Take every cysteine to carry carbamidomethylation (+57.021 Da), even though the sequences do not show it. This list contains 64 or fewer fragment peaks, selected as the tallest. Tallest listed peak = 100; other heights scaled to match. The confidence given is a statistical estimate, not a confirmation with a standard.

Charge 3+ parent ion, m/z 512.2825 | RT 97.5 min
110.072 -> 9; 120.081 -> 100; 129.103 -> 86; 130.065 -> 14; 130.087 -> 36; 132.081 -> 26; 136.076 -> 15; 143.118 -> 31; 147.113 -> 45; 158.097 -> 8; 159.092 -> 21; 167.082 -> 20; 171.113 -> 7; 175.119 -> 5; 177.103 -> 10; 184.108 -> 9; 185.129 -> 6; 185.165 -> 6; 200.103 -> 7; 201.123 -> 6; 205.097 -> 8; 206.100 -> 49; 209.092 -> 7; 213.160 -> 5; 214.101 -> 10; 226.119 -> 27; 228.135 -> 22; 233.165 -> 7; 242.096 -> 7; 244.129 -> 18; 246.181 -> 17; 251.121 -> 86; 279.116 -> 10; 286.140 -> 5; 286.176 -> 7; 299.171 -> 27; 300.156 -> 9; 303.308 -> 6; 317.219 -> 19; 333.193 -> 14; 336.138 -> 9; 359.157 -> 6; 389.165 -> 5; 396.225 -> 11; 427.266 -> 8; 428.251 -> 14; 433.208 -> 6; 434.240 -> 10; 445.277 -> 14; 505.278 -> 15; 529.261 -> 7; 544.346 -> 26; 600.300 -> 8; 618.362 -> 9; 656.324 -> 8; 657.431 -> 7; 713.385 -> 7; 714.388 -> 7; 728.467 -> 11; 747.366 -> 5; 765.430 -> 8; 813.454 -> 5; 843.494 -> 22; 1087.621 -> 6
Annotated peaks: {"147.11": "y1", "246.18": "y2", "317.22": "y3", "445.28": "y4", "544.35": "y5", "657.43": "y6", "728.47": "y7", "843.49": "y8", "279.12": "b2", "336.14": "b3", "129.10": "y1-H2O", "130.09": "y1-NH3", "427.27": "y4-H2O", "428.25": "y4-NH3", "251.12": "a2", "286.14": "int. GID", "299.17": "int. VQA", "300.16": "int. DAI", "359.16": "int. DKD", "433.21": "int. FGID", "120.08": "immonium F"}
Rank 1: MFGIDKDAIVQAVK [99%]
Modified residues: none; Molecular formula: C69H115N17O20S; Calculated monoisotopic mass: 1533.8225 Da; Mass error: +2.1 ppm; Intensity explained: 53%; Cleavages seen: 10 of 13; Protein's organism: Mus musculus
Another precursor seems to contribute: QMFLATWK, 2+, precursor 512.77. Ions: y2 333.19, y3 434.24, y4 505.28, y5 618.36, y6 765.43

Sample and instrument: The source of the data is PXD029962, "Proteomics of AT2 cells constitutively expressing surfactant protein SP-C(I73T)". Species of origin: Mus musculus. AT2 cells isolated, proteins extracted by MPLEx, reduced, alkylated, trypsin digested, C18 desalted; nanoLC (70 cm C18) on Q Exactive HF-X, data-dependent HCD, label-free. The digestion used trypsin. Fragment ions were generated by HCD.